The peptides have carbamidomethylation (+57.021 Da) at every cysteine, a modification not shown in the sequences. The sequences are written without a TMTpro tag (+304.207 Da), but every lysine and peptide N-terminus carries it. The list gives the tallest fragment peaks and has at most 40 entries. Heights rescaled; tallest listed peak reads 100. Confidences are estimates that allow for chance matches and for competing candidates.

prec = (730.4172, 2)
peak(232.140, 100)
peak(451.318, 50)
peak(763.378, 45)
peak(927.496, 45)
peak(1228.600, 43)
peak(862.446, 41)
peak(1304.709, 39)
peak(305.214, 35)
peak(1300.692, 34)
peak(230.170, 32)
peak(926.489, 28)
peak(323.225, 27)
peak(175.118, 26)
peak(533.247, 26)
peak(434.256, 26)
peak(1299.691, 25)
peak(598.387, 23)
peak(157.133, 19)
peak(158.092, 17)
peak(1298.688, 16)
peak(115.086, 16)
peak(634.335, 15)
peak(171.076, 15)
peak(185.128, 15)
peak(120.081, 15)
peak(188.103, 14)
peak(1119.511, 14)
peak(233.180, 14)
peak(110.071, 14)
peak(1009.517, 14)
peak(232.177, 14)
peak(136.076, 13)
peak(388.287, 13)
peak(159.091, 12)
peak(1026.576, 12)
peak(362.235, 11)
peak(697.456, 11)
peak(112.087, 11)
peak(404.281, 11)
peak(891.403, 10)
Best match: EAQ[Deamidated]EVFK
Posterior probability: 0.98
Elemental formula: C54[13C]14H108N10[15N]4O20
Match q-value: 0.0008
From protein: Apolipoprotein B-100 (APOB, P04114)
Protein positions: 4279-4285
Organism: Homo sapiens
Labelled peaks: y(1) +K at 451.318, y(2) +F at 598.387, y(3) +V at 697.456, y(6) +AQ[Deamidated]E at 1026.576, b(1) +E at 434.256, b(3) +AQ[Deamidated] at 634.335, b(4) +E at 763.378, b(5) +V at 862.446, b(6) +F at 1009.517, imm(F) at 120.081, tag ion at 305.214

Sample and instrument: Source organism: Homo sapiens. Digest: trypsin. Precursors were fragmented using HCD; instrument: Orbitrap Exploris 480.